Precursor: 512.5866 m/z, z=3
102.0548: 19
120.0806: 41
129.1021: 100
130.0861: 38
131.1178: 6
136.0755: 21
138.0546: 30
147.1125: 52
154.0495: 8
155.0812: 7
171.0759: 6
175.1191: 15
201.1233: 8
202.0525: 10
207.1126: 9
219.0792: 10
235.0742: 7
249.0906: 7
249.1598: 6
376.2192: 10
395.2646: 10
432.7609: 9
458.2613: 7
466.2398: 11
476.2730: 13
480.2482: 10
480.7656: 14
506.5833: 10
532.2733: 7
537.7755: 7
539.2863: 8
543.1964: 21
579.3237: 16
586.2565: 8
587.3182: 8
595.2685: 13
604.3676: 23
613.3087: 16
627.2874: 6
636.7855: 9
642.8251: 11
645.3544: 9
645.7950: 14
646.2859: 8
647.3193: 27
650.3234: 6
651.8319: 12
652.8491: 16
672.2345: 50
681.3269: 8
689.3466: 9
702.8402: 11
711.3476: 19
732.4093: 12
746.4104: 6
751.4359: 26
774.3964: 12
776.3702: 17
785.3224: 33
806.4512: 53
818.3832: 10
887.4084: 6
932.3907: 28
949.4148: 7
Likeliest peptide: C(+39.99)RNEELFKETVK
Conf.: 70%
Other possibilities: other [30%]
Observed mass: 1534.738 Da
Fragment matches:
- 102.05: imm E
- 120.08: imm F
- 129.10: y1-H2O
- 130.09: y1-NH3
- 147.11: y1
- 376.22: y6²⁺
- 432.76: y7²⁺
- 458.26: y4-H2O
- 476.27: y4
- 506.58: p-H2O³⁺
- 543.20: b4
- 586.26: b9-H2O²⁺
- 595.27: b9²⁺
- 604.37: y5
- 636.79: b10-H2O²⁺
- 645.80: b10²⁺
- 672.23: b5
- 751.44: y6
- 785.32: b6
- 932.39: b7

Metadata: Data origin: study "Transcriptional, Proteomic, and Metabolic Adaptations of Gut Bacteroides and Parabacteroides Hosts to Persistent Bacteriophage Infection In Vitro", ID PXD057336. Enzyme used for proteolysis: trypsin. Instrument: Orbitrap Exploris 480 (fragmentation by HCD).